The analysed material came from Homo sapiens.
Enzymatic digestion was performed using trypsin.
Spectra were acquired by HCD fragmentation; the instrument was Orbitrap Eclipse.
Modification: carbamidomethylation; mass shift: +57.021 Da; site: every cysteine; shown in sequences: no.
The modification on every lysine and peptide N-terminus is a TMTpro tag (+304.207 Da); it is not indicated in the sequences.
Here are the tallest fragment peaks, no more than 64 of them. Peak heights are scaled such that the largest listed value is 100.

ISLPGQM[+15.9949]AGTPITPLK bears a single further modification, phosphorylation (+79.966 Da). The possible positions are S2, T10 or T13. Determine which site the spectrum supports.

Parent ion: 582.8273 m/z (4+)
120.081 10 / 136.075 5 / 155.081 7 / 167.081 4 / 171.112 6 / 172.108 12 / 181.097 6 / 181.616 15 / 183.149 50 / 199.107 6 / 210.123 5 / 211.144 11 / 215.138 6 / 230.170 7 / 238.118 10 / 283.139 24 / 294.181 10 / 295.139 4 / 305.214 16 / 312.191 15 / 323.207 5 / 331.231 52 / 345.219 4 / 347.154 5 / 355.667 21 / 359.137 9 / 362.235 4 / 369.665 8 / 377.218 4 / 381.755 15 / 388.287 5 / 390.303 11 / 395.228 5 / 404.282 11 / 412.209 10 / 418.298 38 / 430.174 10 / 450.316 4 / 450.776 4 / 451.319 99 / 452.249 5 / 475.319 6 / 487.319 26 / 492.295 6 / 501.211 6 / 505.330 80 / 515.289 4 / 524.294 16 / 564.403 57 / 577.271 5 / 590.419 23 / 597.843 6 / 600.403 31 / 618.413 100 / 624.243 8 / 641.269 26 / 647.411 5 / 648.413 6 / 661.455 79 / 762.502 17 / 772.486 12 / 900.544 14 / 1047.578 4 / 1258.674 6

The site of modification is T10; the peptide is ISLPGQM[+15.9949]AGT[+79.9663]PITPLK. It is T10, and not T13, that fits y4^2 at 381.755 and y4 at 762.502. b2 at 505.330, b3 at 618.413 and b6 at 900.544 will fit T10 but will not fit S2.

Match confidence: almost certain
Peak assignments:
451.32: y1
564.40: y2
661.46: y3
331.23: y3^2
762.50: y4
381.76: y4^2
418.30: b1
505.33: b2
618.41: b3
772.49: b5
900.54: b6
1047.58: b7
487.32: b2-H2O
600.40: b3-H2O
1258.67: b10-H3PO4
390.30: a1
590.42: a3
155.08: internal-PG
171.11: internal-TP-CO
181.10: internal-TP-H2O
183.15: internal-LP-CO
199.11: internal-TP
211.14: internal-LP
215.14: internal-IT
283.14: internal-PGQ
294.18: internal-PIT-H2O
312.19: internal-PIT
430.17: internal-PGQM[+15.9949]
501.21: internal-PGQM[+15.9949]A
305.21: intact tag